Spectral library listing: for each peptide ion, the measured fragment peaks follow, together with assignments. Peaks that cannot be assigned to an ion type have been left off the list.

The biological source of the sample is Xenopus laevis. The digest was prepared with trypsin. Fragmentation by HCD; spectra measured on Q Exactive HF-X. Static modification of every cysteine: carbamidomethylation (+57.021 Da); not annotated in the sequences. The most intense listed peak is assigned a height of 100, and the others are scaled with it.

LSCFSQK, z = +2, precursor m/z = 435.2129
picco 101.071 int. 17 = Q immonium
picco 120.081 int. 33 = F immonium
picco 129.102 int. 94 = y1-H2O
picco 130.086 int. 37 = y1-NH3
picco 133.043 int. 23 = C(cam) immonium
picco 147.113 int. 52 = y1
picco 173.128 int. 56 = a2
picco 183.112 int. 10 = b2-H2O
picco 201.123 int. 20 = b2
picco 258.144 int. 25 = y2-NH3
picco 275.171 int. 10 = y2
picco 343.143 int. 11 = b3-H2O
picco 362.202 int. 37 = y3
picco 395.138 int. 11 = SCF internal
picco 509.271 int. 29 = y4
picco 669.303 int. 52 = y5
picco 738.326 int. 8 = y6-H2O
picco 756.333 int. 100 = y6
Assignment confidence: 99%

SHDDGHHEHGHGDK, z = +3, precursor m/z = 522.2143
picco 110.071 int. 100 = H immonium
picco 129.102 int. 49 = y1-H2O
picco 130.086 int. 21 = y1-NH3
picco 147.112 int. 25 = y1
picco 167.092 int. 10 = GH-CO internal
picco 195.087 int. 20 = GH internal
picco 197.103 int. 20 = a2
picco 207.087 int. 9 = b2-H2O
picco 225.097 int. 80 = b2
picco 253.093 int. 7 = HD internal
picco 262.139 int. 9 = y2
picco 310.114 int. 7 = DGH internal
picco 319.160 int. 19 = y3
picco 425.139 int. 10 = HDDG internal
picco 449.695 int. 7 = y8-H2O++
picco 456.219 int. 8 = y4
picco 458.703 int. 8 = y8++
picco 493.201 int. 23 = y13+++
picco 513.239 int. 16 = y5
picco 516.209 int. 11 = parent-H2O+++
picco 527.232 int. 9 = y9++
picco 555.742 int. 9 = y10++
picco 613.257 int. 9 = y11++
picco 621.234 int. 7 = a6
picco 649.231 int. 20 = b6
picco 650.299 int. 16 = y6
picco 661.766 int. 11 = y12-H2O++
picco 670.770 int. 27 = y12++
picco 779.338 int. 19 = y7
picco 916.396 int. 9 = y8
Assignment confidence: 99%

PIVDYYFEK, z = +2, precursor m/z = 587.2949
picco 120.081 int. 30 = F immonium
picco 129.102 int. 100 = y1-H2O
picco 136.076 int. 19 = Y immonium
picco 147.113 int. 27 = y1
picco 183.149 int. 63 = a2
picco 211.144 int. 25 = b2
picco 276.156 int. 11 = y2
picco 423.224 int. 20 = y3
picco 442.162 int. 13 = DYY internal
picco 749.354 int. 13 = y5
picco 864.376 int. 13 = y6
picco 963.449 int. 23 = y7
Assignment confidence: 99%

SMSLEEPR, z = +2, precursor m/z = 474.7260
picco 104.053 int. 46 = M immonium
picco 112.087 int. 5 = R-NH3 immonium
picco 175.119 int. 31 = y1
picco 191.085 int. 60 = a2
picco 219.080 int. 19 = b2
picco 255.145 int. 16 = y2-NH3
picco 272.171 int. 44 = y2
picco 288.101 int. 9 = b3-H2O
picco 306.112 int. 7 = b3
picco 401.215 int. 11 = y3
picco 530.259 int. 30 = y4
picco 643.340 int. 15 = y5
picco 730.372 int. 100 = y6
Assignment confidence: 99%